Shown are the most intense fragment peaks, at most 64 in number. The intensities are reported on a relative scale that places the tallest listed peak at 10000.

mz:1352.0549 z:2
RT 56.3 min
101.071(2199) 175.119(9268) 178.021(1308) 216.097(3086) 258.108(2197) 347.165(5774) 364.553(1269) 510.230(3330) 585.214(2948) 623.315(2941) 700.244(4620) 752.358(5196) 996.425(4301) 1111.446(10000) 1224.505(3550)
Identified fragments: 101.07: a1 | 175.12: y1 | 216.10: int(TN) | 258.11: b2 | 347.17: y3 | 510.23: y4 | 585.21: b5-NH3 | 623.32: y5 | 700.24: b6-NH3 | 752.36: y6 | 996.43: y8 | 1111.45: y9
Top candidate: QETNEDADDSSSSLIDEDELYGDR, 0.90
Modified residues: none
Formula: C107H163N29O53
Theoretical neutral mass: 2702.0951 Da
Precursor mass error: +0.1 ppm
Backbone bonds with an ion: 8 of 23
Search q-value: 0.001

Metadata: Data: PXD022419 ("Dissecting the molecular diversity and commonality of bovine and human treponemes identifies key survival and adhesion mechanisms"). Sample details: material: cell pellet. Protein digestion was performed with trypsin. Instrument of acquisition: Q Exactive.